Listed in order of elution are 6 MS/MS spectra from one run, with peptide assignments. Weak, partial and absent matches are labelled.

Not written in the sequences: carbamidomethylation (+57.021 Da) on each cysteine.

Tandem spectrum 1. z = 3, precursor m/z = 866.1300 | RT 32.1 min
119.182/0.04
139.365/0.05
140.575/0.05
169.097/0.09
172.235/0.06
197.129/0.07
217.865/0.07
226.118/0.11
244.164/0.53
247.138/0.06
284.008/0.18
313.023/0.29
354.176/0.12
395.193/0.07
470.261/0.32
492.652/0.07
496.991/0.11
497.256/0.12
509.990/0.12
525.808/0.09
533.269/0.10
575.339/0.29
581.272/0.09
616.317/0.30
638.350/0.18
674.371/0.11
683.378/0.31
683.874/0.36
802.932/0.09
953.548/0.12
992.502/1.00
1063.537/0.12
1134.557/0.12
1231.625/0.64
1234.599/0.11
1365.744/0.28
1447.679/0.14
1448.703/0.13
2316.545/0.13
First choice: IKKTKPQ(deam)QPVSEPAAPEQPAPEPK
Certainty: 45%
Other contenders: IKKTKPQQ(deam)PVSEPAAPEQPAPEPK - 40%
Protein's organism: Homo sapiens
Fragment assignments, taking the likeliest candidate: 169.097 internal PA, 197.129 internal PV, 226.118 internal QP, 244.164 y2, 395.193 internal PAPE, 470.261 y4, 616.317 y12^2, 638.350 y6, 683.378 b12^2, 683.874 b12^2+i, 992.502 y9, 1063.537 y10, 1134.557 y11, 1231.625 y12, 1447.679 y14

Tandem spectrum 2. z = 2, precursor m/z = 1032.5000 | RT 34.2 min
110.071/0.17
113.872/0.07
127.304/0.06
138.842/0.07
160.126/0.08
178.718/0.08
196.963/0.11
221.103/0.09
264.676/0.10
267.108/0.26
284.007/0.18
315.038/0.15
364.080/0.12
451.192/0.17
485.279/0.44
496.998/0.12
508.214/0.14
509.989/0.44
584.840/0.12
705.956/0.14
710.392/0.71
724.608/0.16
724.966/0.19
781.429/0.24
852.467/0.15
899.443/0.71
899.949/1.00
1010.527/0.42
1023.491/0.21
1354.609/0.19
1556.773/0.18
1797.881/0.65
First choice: (ac)-SHPSGPYSQASAAAPQPAAAR
Certainty: 90%
Other contenders: none close
Chemical formula: C88H134N28O30
Calculated mass: 2062.9821 Da
Error: +1.6 ppm
Explained intensity: 71%
Protein's organism: Homo sapiens
Order not shown by the fragments: S1-H2, P3-S4, P6-A10, S11-A12, P15-Q16, P17-R21
Fragment assignments: 110.071 imm(H), 267.108 b2, 451.192 b4, 485.279 y5, 508.214 b5, 710.392 y7, 781.429 y8, 852.467 y9, 899.443 y19^2, 899.949 y19^2+i, 1010.527 y11, 1023.491 p-18^2, 1354.609 b14, 1556.773 y16, 1797.881 y19

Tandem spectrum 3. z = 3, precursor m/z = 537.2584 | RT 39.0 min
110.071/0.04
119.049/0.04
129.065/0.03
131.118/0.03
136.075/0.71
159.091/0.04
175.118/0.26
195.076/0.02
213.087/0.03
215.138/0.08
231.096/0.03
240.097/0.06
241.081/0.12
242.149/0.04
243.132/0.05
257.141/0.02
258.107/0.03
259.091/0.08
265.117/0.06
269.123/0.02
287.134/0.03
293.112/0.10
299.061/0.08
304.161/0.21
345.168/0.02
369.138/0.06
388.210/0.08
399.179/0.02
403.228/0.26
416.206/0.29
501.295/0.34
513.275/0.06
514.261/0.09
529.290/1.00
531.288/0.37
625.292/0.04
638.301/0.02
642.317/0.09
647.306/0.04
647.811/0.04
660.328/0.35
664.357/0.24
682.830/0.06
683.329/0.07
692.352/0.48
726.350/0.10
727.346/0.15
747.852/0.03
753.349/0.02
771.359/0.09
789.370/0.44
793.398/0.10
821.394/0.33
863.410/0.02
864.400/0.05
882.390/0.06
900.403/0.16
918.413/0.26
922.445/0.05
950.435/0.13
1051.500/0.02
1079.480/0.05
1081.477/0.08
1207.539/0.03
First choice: RGMALYEEEQVER
Certainty: 99%
Other contenders: none close
Chemical formula: C67H108N20O24S
Calculated mass: 1608.7566 Da
Error: -2.0 ppm
Explained intensity: 85%
Protein's organism: Homo sapiens
Order not shown by the fragments: R1-M3
Fragment assignments: 136.075 imm(Y), 175.118 y1, 231.096 internal EE-28, 240.097 internal EQ-18, 241.081 internal EE-18, 257.141 y4-18^2, 258.107 internal EQ, 259.091 internal EE, 265.117 internal YE-28, 287.134 y2-17, 293.112 internal YE, 304.161 y2, 345.168 b3, 388.210 a4, 399.179 b4-17, 403.228 y3, 416.206 b4, 501.295 a5, 513.275 y4-18, 514.261 y4-17, 529.290 b5, 531.288 y4, 642.317 y5-18, 660.328 y5, 664.357 a6, 692.352 b6, 771.359 y6-18, 789.370 y6, 793.398 a7, 821.394 b7, 900.403 y7-18, 918.413 y7, 922.445 a8, 950.435 b8, 1079.480 b9, 1081.477 y8, 1207.539 b10

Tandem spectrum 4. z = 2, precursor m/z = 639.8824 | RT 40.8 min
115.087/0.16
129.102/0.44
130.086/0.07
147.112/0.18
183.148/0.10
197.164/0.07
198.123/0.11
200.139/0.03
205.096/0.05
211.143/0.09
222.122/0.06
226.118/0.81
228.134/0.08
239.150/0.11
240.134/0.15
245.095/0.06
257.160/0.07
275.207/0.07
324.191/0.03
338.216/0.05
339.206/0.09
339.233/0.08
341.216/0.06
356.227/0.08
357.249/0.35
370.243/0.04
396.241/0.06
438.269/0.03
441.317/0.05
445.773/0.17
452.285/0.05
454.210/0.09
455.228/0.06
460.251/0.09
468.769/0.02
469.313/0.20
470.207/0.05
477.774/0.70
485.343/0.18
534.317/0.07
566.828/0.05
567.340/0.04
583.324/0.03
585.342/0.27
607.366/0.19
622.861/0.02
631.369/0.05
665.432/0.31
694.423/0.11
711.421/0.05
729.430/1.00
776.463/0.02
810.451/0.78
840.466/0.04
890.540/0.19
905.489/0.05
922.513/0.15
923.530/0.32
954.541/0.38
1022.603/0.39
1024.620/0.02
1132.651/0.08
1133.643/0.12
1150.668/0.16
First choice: KQVLPQPMPIK
Certainty: 99%
Other contenders: none close
Chemical formula: C59H103N15O14S
Calculated mass: 1277.7530 Da
Error: -2.1 ppm
Explained intensity: 46%
Protein's organism: Homo sapiens
Order not shown by the fragments: P5-Q6, P9-I10
Fragment assignments: 129.102 y1-18, 130.086 y1-17, 147.112 y1, 239.150 b2-18, 240.134 b2-17, 257.160 b2, 338.216 b3-18, 339.206 b3-17, 341.216 internal QVL, 356.227 b3, 357.249 y3, 396.241 b7^2, 438.269 internal QVLP, 441.317 a4, 452.285 b4-17, 454.210 internal PQPM, 469.313 b4, 566.828 b10^2, 585.342 y5, 631.369 p-17^2, 694.423 b6, 810.451 y7, 905.489 b8-17, 922.513 b8, 923.530 y8, 1022.603 y9, 1132.651 b10, 1133.643 y10-17, 1150.668 y10

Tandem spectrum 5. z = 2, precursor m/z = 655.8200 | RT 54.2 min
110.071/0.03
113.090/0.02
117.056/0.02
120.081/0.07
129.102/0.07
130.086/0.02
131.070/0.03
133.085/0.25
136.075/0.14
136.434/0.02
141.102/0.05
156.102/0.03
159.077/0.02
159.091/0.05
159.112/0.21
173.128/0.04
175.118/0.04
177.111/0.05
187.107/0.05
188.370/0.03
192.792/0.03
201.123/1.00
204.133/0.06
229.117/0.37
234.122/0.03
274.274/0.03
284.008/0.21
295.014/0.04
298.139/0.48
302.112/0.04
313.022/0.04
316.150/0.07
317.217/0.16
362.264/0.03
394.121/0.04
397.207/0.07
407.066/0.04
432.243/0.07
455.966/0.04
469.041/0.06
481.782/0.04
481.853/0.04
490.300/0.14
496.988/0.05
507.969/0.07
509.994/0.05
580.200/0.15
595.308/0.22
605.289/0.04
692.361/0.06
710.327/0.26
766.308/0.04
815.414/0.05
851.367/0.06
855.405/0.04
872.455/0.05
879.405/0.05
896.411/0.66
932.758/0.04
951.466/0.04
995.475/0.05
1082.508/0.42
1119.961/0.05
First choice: DISVWDYDIGK
Certainty: 90%
Other contenders: none close
Chemical formula: C60H87N13O20
Calculated mass: 1309.6190 Da
Error: +4.9 ppm
Explained intensity: 65%
Protein's organism: Homo sapiens
Order not shown by the fragments: D1-I2, G10-K11
Fragment assignments: 129.102 y1-18, 130.086 y1-17, 136.075 imm(Y), 159.091 imm(W), 187.107 y2-17, 201.123 a2, 204.133 y2, 229.117 b2, 298.139 b3-18, 302.112 internal WD, 316.150 b3, 317.217 y3, 394.121 internal DYD, 397.207 b4-18, 432.243 y4, 580.200 internal WDYD, 595.308 y5, 710.327 y6, 896.411 y7, 995.475 y8, 1082.508 y9

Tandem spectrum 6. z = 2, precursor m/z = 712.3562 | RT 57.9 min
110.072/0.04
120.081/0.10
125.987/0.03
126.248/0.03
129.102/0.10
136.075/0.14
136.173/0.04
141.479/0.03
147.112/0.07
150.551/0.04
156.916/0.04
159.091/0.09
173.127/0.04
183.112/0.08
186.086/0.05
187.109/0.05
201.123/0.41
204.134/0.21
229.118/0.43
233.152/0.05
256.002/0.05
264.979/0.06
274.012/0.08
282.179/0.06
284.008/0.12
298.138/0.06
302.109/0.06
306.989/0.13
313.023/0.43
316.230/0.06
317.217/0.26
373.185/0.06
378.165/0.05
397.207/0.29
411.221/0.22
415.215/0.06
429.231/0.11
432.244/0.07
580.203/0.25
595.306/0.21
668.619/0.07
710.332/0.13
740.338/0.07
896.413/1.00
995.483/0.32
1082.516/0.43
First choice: LDISVWDYDIGK
Certainty: 99%
Other contenders: none close
Chemical formula: C66H98N14O21
Calculated mass: 1422.7031 Da
Error: -3.7 ppm
Explained intensity: 68%
Protein's organism: Homo sapiens
Order not shown by the fragments: L1-D2
Fragment assignments: 129.102 y1-18, 136.075 imm(Y), 147.112 y1, 159.091 imm(W), 187.109 y2-17, 201.123 a2, 204.134 y2, 229.118 b2, 317.217 y3, 373.185 internal SVW, 411.221 b4-18, 415.215 y4-17, 429.231 b4, 432.244 y4, 580.203 internal WDYD, 595.306 y5, 710.332 y6, 896.413 y7, 995.483 y8, 1082.516 y9

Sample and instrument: Source organism: Homo sapiens. Fragmentation method: HCD.